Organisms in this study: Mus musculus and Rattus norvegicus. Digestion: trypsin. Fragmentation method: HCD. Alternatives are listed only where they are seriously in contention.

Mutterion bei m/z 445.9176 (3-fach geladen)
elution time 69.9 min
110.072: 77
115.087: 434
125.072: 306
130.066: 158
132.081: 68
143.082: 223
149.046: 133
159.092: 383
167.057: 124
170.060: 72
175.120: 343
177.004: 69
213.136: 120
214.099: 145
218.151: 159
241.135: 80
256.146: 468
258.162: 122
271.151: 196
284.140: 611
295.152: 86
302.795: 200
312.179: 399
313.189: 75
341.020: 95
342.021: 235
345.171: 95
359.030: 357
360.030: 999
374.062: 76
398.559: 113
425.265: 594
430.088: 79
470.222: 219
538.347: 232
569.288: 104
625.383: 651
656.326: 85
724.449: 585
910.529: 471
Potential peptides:
1. AAPWWVSLLHR (confidence 0.99)
Formula: C65H94N18O13 | Share of listed intensity explained: 66% | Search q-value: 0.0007 | Neutral mass: 1334.731 Da | Cleavage: one end was not made by the enzyme | Order not shown by the fragments: P3-W4
Explained peaks:
y1 175.120
y2 312.179
y3 425.265
y3^2+ 213.136
y4 538.347
y5 625.383
y5^2+ 313.189
y6 724.449
y7 910.529
y9^3+ 398.559
b2 143.082
y2-17 295.152
b2-18 125.072
a2 115.087
internal PW-28 256.146
internal PW 284.140
internal PWW 470.222
internal PWWV 569.288
internal PWWVS 656.326
H immonium 110.072
W immonium 159.092